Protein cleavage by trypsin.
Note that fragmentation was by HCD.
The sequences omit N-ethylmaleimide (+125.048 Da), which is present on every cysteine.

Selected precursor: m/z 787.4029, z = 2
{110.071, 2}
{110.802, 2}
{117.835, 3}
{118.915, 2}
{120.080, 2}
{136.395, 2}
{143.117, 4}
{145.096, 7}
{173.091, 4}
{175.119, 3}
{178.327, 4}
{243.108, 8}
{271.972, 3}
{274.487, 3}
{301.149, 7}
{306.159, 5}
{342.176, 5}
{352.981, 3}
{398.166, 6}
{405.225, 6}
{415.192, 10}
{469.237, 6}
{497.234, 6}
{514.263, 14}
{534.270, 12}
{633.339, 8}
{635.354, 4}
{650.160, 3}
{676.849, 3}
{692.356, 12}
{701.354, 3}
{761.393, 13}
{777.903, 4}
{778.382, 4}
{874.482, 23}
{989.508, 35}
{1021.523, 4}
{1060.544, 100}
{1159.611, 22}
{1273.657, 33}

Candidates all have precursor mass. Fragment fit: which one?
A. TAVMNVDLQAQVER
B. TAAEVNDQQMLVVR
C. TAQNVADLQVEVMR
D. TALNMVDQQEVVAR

(C)

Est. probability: 0.99
Identified fragments: 175.119 = y(1), 306.159 = y(2), 405.225 = y(3), 534.270 = y(4), 633.339 = y(5), 761.393 = y(6), 874.482 = y(7), 989.508 = y(8), 1060.544 = y(9), 1159.611 = y(10), 1273.657 = y(11), 701.354 = y(12)++, 173.091 = b(2), 301.149 = b(3), 415.192 = b(4), 514.263 = b(5), 692.356 = y(12)-H2O++, 398.166 = b(4)-NH3, 497.234 = b(5)-NH3, 145.096 = a(2), 243.108 = int QN, 342.176 = int QNV